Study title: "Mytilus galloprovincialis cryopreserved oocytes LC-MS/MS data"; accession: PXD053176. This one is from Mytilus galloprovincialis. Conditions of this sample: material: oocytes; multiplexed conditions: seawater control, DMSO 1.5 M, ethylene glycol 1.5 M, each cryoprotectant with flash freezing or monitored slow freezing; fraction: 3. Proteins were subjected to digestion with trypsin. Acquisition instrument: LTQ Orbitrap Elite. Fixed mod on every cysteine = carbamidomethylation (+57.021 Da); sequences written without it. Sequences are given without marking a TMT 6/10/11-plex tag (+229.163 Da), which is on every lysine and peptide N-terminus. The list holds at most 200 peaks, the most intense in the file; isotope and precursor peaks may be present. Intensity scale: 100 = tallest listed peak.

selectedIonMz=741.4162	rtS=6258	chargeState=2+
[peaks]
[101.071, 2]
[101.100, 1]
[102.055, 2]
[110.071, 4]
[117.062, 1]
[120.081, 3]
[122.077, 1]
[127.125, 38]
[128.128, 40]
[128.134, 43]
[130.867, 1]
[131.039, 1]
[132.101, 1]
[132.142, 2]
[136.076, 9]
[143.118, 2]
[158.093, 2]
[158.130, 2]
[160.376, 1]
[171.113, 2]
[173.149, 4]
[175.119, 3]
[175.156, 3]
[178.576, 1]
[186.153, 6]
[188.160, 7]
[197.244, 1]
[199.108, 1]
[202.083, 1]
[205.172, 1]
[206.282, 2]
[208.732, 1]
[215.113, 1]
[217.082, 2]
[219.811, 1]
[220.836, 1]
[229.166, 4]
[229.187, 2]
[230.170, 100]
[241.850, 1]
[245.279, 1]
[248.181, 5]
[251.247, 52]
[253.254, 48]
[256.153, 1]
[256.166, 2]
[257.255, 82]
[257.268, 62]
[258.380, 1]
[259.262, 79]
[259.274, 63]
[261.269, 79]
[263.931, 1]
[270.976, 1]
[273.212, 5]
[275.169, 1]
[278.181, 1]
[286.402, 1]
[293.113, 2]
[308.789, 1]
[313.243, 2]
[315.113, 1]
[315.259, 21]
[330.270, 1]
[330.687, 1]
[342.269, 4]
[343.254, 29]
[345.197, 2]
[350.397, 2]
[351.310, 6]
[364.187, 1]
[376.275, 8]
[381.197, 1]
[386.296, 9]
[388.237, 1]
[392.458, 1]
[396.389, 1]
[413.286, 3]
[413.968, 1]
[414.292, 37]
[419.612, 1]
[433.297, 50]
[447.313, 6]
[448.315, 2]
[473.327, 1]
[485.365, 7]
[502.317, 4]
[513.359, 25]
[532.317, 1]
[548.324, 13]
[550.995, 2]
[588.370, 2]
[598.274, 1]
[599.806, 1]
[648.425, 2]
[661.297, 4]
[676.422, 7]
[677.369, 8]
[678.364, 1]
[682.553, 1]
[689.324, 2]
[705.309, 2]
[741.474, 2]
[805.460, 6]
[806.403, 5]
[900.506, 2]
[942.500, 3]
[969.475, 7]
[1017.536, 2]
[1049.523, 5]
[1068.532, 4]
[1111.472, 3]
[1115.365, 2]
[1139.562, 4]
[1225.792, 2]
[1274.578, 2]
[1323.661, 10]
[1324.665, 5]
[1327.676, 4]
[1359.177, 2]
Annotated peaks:
102.055 imm. E
127.125 reporter
128.128 reporter
128.134 reporter
136.076 imm. Y
230.170 whole tag
315.259 a(1)
343.254 b(1)
376.275 y(1)
386.296 a(2)
414.292 b(2)
433.297 y(2)
485.365 a(3)
513.359 b(3)
548.324 y(3)
648.425 a(4)
676.422 b(4)
677.369 y(4)
805.460 b(5)
806.403 y(5)
969.475 y(6)
1049.523 b(7)
1068.532 y(7)
1139.562 y(8)
Sequences that fit:
1. LAVYEEN(+0.98)GK (firm, 99%)
PTMs: deamidation on N7
Formula: C61[13C]8H110N12[15N]2O21
Monoisotopic mass: 1480.8179 Da
Precursor error: -0.0 ppm
Intensity explained: 42%
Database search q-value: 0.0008
Species: Mytilus galloprovincialis
Measured neutral mass: 1480.818 Da
Residues the ladder does not order: none